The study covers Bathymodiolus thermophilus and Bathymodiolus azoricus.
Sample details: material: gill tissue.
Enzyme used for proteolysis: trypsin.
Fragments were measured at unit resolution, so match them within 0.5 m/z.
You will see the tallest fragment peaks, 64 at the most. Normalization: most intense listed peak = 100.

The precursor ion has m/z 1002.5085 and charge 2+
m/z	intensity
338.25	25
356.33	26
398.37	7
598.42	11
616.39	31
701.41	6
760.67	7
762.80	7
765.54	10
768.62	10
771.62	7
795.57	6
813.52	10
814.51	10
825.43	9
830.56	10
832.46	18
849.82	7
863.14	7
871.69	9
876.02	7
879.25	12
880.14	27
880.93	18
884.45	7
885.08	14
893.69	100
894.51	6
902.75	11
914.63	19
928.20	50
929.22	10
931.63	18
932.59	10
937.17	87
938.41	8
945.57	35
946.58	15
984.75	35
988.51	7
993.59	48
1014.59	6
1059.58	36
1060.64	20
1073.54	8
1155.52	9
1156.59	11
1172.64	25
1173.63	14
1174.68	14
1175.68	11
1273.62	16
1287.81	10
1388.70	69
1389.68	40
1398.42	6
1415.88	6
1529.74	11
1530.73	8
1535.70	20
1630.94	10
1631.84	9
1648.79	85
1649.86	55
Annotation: y3 at 356.33, y5 at 616.39, y7 at 832.46, y8 at 931.63, y9 at 1059.58, y10 at 1174.68, y11 at 1287.81, y12 at 1415.88, y13 at 1529.74, y13++ at 765.54, b8 at 945.57, b9 at 1073.54, b10 at 1172.64, b11 at 1273.62, b12 at 1388.70, b13 at 1535.70, b13++ at 768.62, b14 at 1648.79, b15++ at 893.69, y3-H2O at 338.25, y5-H2O at 598.42, y10-H2O at 1156.59, y15-H2O++ at 871.69, b7-NH3 at 813.52, b10-NH3 at 1155.52, b14-H2O at 1630.94, b15-H2O++ at 884.45, y16-H2O++ or b16-H2O++ at 928.20, y16++ or b16++ at 937.17, p-H2O++ at 993.59, y8 M+1 at 932.59, b8 M+1 at 946.58, y9 M+1 at 1060.64, b10 M+1 at 1173.63, y10 M+1 at 1175.68, b12 M+1 at 1389.68, y13 M+1 at 1530.73, b14 M+1 at 1649.86
Matches:
- MLTENQIDKVTDFIHSL	very strong, 99%
PTMs: none
Chemical formula: C88H142N22O29S
Mass error: -0.5 ppm
Matched intensity: 78%
Backbone bonds with an ion: 12 of 16
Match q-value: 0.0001
Neutral mass: 2003.002 Da
Order taken from the database: M1-E4, S16-L17